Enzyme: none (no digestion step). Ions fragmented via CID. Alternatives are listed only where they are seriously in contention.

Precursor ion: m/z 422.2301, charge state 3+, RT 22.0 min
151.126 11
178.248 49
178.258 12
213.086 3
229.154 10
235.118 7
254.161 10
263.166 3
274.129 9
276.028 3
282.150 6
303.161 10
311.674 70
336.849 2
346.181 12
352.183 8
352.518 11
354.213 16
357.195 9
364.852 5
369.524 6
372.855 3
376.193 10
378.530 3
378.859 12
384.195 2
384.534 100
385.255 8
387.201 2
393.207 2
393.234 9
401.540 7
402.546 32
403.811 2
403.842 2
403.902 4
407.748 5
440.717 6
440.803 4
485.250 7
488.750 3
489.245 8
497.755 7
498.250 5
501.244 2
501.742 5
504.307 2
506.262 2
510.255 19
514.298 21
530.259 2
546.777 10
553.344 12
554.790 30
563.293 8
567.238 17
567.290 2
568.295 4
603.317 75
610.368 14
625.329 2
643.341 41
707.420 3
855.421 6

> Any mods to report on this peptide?
No, none to report.

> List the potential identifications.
{"RPRPDEERPL": 0.99}

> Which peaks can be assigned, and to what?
[(311.67, "b5²⁺"), (643.34, "y5"), (554.79, "y9²⁺"), (514.30, "y4"), (510.26, "b8-NH3²⁺"), (376.19, "b6²⁺"), (229.15, "y2"), (254.16, "b2"), (303.16, "b5-NH3²⁺"), (393.23, "b3-NH3"), (385.26, "y3"), (497.76, "y8-NH3²⁺"), (855.42, "y7"), (440.72, "b7²⁺"), (567.29, "b9²⁺"), (625.33, "y5-H2O"), (506.26, "y8²⁺")]

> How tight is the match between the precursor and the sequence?
The theoretical value, m/z 422.2301, yields a relative error of +0.1 ppm.

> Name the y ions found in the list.
y2, y3, y4, y5, y7, y8 and y9.